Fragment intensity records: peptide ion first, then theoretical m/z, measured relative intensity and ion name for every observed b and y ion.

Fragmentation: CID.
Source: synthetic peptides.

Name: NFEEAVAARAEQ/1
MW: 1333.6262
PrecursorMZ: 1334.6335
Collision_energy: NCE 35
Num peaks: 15
503.257 3 y4
574.294 7 y5
591.241 4 b5
645.331 5 y6
690.309 2 b6
744.400 9 y7
761.346 2 b7
815.437 50 y8
832.384 2 b8
944.480 48 y9
988.485 25 b9
1059.522 9 b10
1073.522 8 y10
1188.564 100 b11
1220.591 8 y11

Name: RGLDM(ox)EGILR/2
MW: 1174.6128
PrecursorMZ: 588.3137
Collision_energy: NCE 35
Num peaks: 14
175.119 5 y1
288.203 1 y2
327.214 2 b3
425.210 8 y7++
442.241 100 b4
458.309 34 y4
501.258 1 b9++
718.319 16 b6
734.387 58 y6
775.340 4 b7
849.413 2 y7
888.424 12 b8
1001.508 16 b9
1019.519 7 y9

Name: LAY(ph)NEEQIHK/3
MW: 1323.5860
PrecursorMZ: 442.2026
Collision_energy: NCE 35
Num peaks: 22
147.113 10 y1
185.128 11 b2
199.132 3 y3++
263.161 9 y4++
284.172 10 y2
327.682 18 y5++
392.203 12 y6++
397.256 22 y3
428.158 18 b3
449.225 1 y7++
525.314 24 y4
542.201 13 b4
570.740 100 y8++
589.748 25 b9++
606.258 100 y9++
654.357 14 y5
671.244 19 b5
783.400 4 y6
800.286 4 b6
897.442 1 y7
928.345 4 b7
1041.429 2 b8

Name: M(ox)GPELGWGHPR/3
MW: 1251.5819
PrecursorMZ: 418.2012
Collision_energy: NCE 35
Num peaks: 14
205.064 23 b2
233.630 15 y4++
272.172 38 y2
326.669 23 y5++
355.180 85 y6++
409.231 31 y3
411.722 15 y7++
466.252 46 y4
476.243 8 y8++
491.216 15 b9++
524.770 100 y9++
544.244 8 b5
553.281 92 y10++
652.331 8 y5